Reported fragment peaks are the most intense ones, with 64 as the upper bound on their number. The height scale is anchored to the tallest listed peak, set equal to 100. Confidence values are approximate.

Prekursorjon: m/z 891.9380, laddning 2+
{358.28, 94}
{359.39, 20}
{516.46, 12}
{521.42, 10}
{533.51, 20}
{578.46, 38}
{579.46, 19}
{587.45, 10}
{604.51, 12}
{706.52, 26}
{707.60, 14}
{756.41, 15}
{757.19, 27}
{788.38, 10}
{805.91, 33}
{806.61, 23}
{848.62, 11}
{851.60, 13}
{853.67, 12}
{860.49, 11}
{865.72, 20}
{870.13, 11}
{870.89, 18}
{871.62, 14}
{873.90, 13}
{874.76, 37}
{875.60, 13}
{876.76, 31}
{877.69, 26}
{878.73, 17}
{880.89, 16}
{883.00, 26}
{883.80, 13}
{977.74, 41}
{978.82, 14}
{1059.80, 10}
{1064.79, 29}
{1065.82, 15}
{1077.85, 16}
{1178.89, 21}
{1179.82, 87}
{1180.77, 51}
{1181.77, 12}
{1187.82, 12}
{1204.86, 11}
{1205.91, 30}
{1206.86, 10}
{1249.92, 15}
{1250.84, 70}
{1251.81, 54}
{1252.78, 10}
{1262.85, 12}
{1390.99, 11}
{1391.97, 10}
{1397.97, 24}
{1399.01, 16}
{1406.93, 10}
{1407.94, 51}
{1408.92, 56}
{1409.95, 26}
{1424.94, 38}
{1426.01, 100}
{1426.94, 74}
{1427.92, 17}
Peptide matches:
- TAVNFAN(+0.98)STGLQGYPGGK: more likely than not
- TAVNFANSTGLQ(+0.98)GYPGGK: less likely
The site of the modification is ambiguous.
Protein: Chlorophyll a-b binding protein, chloroplastic (Lhcb6-1, D8SRZ1); Protein's organism: Selaginella moellendorffii; Observed mass: 1781.861 Da
Labelled peaks, taking the likeliest candidate:
1426.01  b14
358.28  y4
1179.82  y12
1426.94  b14 13C
1250.84  y13
1251.81  y13 13C
1180.77  y12 13C
1407.94  b14-H2O
977.74  y10
578.46  y6
876.76  y9
1205.91  b12
1064.79  y11
883.00  precursor-H2O²⁺
706.52  y7
1397.97  y14
806.61  b8
533.51  b5
359.39  y4 13C
579.46  y6 13C
1399.01  y14 13C
1077.85  b11
1065.82  y11 13C
978.82  y10 13C
707.60  y7 13C
604.51  b6
1187.82  b12-H2O
516.46  b5-NH3
1262.85  b13
1206.86  b12 13C
587.45  b6-NH3
1059.80  b11-H2O
521.42  y5

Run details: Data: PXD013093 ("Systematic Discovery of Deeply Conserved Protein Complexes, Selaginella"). The sample was taken from Selaginella moellendorffii. Experimental condition: run type: fraction series; material: green tissue; extract: native protein extract, size exclusion chromatography; fraction: SEC fraction 04. Enzyme used for proteolysis: trypsin. Instrument used: Orbitrap Fusion Lumos. Fragment tolerance: 0.5 m/z.